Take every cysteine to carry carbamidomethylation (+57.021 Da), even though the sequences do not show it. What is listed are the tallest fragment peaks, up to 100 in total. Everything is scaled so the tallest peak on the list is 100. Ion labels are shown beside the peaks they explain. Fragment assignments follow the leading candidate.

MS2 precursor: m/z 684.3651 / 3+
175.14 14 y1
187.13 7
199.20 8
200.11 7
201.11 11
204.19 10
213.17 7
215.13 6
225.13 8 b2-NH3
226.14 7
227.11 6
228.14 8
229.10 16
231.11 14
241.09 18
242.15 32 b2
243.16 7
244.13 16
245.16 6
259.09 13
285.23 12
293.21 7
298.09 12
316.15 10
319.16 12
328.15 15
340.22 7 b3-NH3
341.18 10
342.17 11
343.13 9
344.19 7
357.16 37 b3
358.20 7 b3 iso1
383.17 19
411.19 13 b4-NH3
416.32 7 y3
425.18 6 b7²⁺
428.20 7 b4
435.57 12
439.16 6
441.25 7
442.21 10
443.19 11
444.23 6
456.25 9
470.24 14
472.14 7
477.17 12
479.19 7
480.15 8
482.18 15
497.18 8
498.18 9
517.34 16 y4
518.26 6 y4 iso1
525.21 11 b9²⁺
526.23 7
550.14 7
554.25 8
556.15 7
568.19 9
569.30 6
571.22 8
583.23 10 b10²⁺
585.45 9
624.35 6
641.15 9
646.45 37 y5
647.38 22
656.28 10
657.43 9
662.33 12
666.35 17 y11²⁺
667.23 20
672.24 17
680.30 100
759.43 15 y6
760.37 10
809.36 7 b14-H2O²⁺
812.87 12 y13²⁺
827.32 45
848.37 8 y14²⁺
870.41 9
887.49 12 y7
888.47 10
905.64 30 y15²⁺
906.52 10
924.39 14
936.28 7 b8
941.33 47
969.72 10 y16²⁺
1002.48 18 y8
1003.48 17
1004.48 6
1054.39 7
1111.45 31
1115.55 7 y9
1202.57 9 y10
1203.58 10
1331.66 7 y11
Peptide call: IKN(deam)AYEESLDQLETLKR
Estimated probability: 85%
Could also be: n/a
Monoisotopic mass: 2050.0583 Da
Intensity explained: 29%
Measured neutral mass: 2050.073 Da
Residues the ladder does not order: Y5-E6, L15-K16

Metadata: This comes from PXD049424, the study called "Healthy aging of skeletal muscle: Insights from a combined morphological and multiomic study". Biological source: Homo sapiens. Recorded for this sample: material: skeletal muscle biopsy; clinical group: healthy (no neuromuscular disorder); extract: whole tissue protein lysate, tryptic digest. Peptides were generated by digestion with trypsin. Acquisition details: instrument Orbitrap Fusion Lumos, fragmentation HCD. Expect fragment mass errors of up to 0.5 m/z.